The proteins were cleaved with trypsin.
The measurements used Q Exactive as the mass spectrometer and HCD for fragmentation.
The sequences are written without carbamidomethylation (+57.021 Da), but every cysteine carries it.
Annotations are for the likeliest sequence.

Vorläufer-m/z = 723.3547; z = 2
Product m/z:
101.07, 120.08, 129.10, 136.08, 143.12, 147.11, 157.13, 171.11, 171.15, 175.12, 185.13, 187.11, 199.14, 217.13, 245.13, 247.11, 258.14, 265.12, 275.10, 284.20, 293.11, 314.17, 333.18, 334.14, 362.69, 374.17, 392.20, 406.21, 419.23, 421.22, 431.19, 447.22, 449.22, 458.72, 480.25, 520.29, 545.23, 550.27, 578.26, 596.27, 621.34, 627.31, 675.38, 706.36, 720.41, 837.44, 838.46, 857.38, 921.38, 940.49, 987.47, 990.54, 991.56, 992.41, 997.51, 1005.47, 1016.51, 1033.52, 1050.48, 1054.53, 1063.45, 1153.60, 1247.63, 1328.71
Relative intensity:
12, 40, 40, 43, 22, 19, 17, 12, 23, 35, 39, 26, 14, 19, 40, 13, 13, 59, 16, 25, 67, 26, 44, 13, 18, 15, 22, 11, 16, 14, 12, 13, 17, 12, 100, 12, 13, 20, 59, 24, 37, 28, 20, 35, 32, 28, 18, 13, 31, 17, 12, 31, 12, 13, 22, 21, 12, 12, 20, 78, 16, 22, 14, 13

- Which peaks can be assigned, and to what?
  175.12 y_1 +R, 421.22 y_3 +M[Oxidation]V, 520.29 y_4 +V, 621.34 y_5 +T, 720.41 y_6 +V, 940.49 y_8 +GY, 997.51 y_9 +G, 1054.53 y_10 +G, 1153.60 y_11 +V, 293.11 b_2 +EY, 990.54 y_10-CH4SO, 275.10 b_2-H2O, 374.17 b_3-H2O, 431.19 b_4-H2O, 545.23 b_6-H2O, 265.12 a_2, 136.08 imm Y

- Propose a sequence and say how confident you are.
  EYVGGGYVTVM[Oxidation]VR
Assignment confidence: secure, 99%
Other contenders: none

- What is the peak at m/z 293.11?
  m/z 293.11 is b_2: the first 2 residues (EY), charge 1+.

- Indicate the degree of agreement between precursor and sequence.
  The calculated m/z equals 723.3583; accordingly, the error equals -5.0 ppm.

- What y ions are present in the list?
  y1, y3, y4, y5, y6, y8, y9, y10 and y11.

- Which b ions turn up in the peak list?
  b2.